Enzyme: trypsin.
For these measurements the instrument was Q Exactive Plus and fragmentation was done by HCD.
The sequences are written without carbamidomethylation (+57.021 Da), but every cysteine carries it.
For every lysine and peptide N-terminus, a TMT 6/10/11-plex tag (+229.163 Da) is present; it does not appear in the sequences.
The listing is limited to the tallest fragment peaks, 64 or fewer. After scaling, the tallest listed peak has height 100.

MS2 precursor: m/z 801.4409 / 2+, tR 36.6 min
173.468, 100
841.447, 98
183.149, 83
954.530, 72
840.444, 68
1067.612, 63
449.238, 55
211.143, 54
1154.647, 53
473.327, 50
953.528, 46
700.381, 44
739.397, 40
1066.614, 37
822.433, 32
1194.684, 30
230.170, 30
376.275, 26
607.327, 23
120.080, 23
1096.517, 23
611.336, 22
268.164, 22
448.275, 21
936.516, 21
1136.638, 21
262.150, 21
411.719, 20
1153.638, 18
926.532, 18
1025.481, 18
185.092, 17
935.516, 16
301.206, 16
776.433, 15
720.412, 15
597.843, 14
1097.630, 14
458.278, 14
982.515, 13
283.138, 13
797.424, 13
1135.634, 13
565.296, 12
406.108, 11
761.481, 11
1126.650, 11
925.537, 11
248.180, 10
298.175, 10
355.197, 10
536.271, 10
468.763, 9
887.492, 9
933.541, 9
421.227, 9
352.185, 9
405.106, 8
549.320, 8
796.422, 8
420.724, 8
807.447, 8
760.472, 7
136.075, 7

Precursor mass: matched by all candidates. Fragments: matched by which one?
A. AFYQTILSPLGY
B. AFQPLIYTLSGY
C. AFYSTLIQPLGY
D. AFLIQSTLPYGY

Candidate A: AFYQTILSPLGY. Matched b and y ions per candidate: 11 for A, 2 for B, 6 for C and 2 for D.

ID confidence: high
Marked peaks:
840.444	b5
449.238	y4
953.528	b6
739.397	b4
1066.614	b7
822.433	b5-H2O
230.170	cleaved tag
120.080	Imm-F
611.336	b3
268.164	int PLG
448.275	b2
1153.638	b8
935.516	b6-H2O
301.206	b1
1135.634	b8-H2O
925.537	a6
298.175	int LSP
355.197	int SPLG
536.271	y5
352.185	y3
136.075	Imm-Y